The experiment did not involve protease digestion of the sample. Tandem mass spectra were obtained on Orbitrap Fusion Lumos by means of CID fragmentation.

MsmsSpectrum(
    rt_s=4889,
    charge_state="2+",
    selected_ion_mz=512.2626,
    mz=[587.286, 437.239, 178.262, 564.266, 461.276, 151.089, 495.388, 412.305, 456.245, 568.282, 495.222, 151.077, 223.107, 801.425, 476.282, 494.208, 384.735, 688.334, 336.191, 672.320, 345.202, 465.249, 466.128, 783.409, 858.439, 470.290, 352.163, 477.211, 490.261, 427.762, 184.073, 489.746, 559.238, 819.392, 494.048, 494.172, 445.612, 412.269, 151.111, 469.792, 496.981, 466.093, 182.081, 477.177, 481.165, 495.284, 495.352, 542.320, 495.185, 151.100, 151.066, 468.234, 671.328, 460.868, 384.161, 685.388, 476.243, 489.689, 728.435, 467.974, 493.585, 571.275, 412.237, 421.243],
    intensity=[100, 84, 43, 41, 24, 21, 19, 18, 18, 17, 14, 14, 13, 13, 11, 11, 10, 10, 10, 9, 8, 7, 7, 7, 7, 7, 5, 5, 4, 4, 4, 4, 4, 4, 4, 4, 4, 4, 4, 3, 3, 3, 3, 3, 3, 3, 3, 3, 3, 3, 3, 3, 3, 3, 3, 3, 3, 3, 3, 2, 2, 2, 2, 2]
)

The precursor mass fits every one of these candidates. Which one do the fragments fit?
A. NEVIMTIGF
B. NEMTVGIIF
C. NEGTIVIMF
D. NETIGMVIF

Choice A (NEVIMTIGF). Tally of matched b and y ions: 9 for A, 1 for B, 1 for C and 1 for D.

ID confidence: 99%
Ions assigned:
y2: 223.107
y3: 336.191
y4: 437.239
b4: 456.245
y5: 568.282
b5: 587.286
b6: 688.334
b7-H2O: 783.409
b7: 801.425
b8: 858.439